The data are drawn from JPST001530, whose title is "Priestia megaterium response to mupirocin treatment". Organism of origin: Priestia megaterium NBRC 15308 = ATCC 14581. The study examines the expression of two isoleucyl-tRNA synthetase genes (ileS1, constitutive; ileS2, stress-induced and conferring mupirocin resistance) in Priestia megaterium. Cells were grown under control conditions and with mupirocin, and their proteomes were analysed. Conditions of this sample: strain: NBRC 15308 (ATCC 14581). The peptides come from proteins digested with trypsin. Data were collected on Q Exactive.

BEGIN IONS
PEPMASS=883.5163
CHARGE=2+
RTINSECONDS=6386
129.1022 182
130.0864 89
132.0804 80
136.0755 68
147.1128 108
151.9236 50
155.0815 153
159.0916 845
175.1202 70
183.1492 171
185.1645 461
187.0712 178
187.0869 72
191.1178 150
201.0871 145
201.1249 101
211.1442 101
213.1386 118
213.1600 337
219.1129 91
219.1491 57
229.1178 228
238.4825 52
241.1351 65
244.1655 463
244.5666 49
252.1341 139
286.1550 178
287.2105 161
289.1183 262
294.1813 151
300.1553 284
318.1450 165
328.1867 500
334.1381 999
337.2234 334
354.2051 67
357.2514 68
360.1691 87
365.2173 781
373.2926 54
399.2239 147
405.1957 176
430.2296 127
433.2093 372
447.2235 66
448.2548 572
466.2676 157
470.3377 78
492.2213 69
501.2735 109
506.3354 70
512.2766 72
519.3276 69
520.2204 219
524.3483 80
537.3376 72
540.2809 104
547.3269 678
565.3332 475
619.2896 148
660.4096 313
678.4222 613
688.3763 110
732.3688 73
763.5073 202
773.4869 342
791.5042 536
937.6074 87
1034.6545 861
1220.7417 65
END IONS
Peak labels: y1 (147.1128) | y2 (244.1655) | y3 (357.2514) | y4 (470.3377) | y9 (937.6074) | y10 (1034.6545) | y11 (1220.7417) | b2 (213.1600) | b3 (328.1867) | b4 (399.2239) | b6 (732.3688) | y1-18 (129.1022) | y1-17 (130.0864) | a2 (185.1645) | internal-PGP (252.1341) | internal-IDA (300.1553) | internal-DAF (334.1381) | internal-PGPL (365.2173) | internal-IDAF (447.2235) | internal-PGPLT (466.2676) | internal-DAFW (520.2204) | internal-PLTVI (524.3483) | internal-PGPLTV (565.3332) | immonium W (159.0916)
Sequences that fit:
1) VIDAFWPGPLTVILPK (prob. 99%)
Chemical formula: C88H136N18O20
Precursor error: +0.1 ppm
Explained intensity: 48%
Cleavages seen: 10 of 15
From protein: Threonylcarbamoyl-AMP synthase (BG04_2159, A0A0B6ALX0)
Protein positions: 93-108
Residues whose order the peaks leave open: V1-I2, G8-V12